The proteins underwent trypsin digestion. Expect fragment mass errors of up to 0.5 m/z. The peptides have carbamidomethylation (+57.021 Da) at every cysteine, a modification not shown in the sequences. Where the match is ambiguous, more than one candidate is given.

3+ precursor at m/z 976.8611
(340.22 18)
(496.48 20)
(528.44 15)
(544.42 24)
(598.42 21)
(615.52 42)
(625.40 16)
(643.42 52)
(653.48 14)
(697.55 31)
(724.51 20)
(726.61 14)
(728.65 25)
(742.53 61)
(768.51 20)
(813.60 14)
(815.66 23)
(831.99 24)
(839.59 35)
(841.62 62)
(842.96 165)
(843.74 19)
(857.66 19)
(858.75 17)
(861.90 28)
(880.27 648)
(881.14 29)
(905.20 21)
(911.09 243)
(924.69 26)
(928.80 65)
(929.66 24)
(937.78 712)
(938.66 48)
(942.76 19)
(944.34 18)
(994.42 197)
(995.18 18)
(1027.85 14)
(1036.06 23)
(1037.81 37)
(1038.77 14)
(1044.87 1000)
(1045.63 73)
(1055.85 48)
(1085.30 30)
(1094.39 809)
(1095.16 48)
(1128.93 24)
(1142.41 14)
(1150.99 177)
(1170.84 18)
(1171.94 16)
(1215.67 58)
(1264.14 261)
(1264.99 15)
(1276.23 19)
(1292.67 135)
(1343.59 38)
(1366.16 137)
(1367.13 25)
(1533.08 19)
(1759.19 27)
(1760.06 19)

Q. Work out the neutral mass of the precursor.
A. The expression (m/z − 1.00728) × 3 evaluates to 2927.561 Da.

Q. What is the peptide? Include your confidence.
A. VVFGPELVTLDPEEQFTVLSLSAGRPK
Posterior probability: 99%

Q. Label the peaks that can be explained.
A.
528.44,y5+
598.42,y6-NH3+
615.52,y6+
724.51,b7-H2O+
728.65,y7+
742.53,b7+
815.66,y8+
841.62,b8+
842.96,y23+++
861.90,y24+++
880.27,y16++
911.09,y25+++
924.69,b9-H2O+
937.78,y17++
994.42,y18++
1037.81,b10-H2O+
1038.77,b10-H2O+ isotope
1044.87,y19++
1055.85,b10+
1085.30,y20-H2O++
1094.39,y20++
1128.93,y11+
1150.99,y21++
1264.14,y23++
1292.67,y24++
1343.59,b25++
1366.16,y25++
1533.08,y14+
1759.19,y16+
1760.06,y16+ isotope

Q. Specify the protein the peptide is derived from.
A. Major vault protein (Mvp, Q62667, Rattus norvegicus), residues 480 to 506.

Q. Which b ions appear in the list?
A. b7, b8, b10 and b25.